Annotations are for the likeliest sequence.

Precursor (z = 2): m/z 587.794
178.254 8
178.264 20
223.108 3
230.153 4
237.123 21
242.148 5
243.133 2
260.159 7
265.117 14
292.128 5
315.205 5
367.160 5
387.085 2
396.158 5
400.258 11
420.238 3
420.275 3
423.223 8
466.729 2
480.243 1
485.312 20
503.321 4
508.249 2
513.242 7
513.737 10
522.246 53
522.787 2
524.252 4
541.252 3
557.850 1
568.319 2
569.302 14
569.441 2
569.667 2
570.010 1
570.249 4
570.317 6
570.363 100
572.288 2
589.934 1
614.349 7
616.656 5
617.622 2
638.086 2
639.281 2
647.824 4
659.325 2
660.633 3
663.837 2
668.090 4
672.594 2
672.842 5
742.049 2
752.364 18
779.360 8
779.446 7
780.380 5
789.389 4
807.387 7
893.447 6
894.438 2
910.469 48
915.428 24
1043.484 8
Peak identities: {"a2": 237.123, "y2-H2O": 242.148, "y2-NH3": 243.133, "y2": 260.159, "b2": 265.117, "int. YQ": 292.128, "b3": 396.158, "y3": 423.223, "b8-H2O++": 513.242, "b8-NH3++": 513.737, "b8++": 522.246, "b4": 524.252, "b5": 639.281, "b6": 752.364, "y7-NH3": 893.447, "y7": 910.469, "b7": 915.428, "b8": 1043.484}
Proposed peptides:
1. TYMKDLYQL - 0.99
PTMs: none; Theoretical neutral mass: 1173.5740 Da; Explained intensity: 45%; Cleavages seen: 7 of 8; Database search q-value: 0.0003; Organism: Homo sapiens; Measured neutral mass: 1173.573 Da

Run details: Sample: Homo sapiens. Sample conditions: material: brain tumor tissue; clinical group: medulloblastoma; extract: HLA class I immunoprecipitation (W6/32). There was no protease digestion in this experiment. Fragment spectra were generated by CID and measured on Orbitrap Fusion Lumos.